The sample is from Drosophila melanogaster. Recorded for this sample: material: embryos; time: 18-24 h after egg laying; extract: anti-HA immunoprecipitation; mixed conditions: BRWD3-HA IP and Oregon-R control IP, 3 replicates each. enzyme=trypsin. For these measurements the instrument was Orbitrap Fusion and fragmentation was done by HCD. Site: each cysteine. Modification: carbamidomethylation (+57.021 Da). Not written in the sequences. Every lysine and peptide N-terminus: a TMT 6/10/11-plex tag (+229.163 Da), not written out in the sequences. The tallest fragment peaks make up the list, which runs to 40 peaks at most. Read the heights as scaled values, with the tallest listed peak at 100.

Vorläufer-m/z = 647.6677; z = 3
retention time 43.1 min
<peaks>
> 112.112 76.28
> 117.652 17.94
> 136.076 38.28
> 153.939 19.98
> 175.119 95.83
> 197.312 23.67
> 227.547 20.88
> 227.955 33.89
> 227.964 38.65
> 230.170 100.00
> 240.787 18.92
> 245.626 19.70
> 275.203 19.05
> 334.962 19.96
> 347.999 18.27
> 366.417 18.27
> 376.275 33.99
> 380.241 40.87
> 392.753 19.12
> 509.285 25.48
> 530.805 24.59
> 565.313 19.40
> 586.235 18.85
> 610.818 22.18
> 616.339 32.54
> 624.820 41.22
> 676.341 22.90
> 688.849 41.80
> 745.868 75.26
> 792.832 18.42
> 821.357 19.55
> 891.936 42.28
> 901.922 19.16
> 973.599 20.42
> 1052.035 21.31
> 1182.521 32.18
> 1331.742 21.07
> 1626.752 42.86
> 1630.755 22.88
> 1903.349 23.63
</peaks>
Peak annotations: 175.119 is y1, 565.313 is y4, 1182.521 is y9, 380.241 is b3++, 509.285 is b5++, 624.820 is b7++, 688.849 is b8++, 745.868 is b9++, 676.341 is y5-NH3, 136.076 is Imm-Y, 230.170 is cleaved tag
Rank 1: GKDEEACQNYIR
ID confidence: firm, 99%
Chemical formula: C76[13C]8H135N21[15N]2O27S
Calculated mass: 1939.9828 Da
Precursor error: -0.8 ppm
Share of listed intensity explained: 42%
Backbone bonds with an ion: 6 of 11
Neutral mass: 1939.981 Da
Residues whose order the peaks leave open: G1-D3, A6-C7, Y10-I11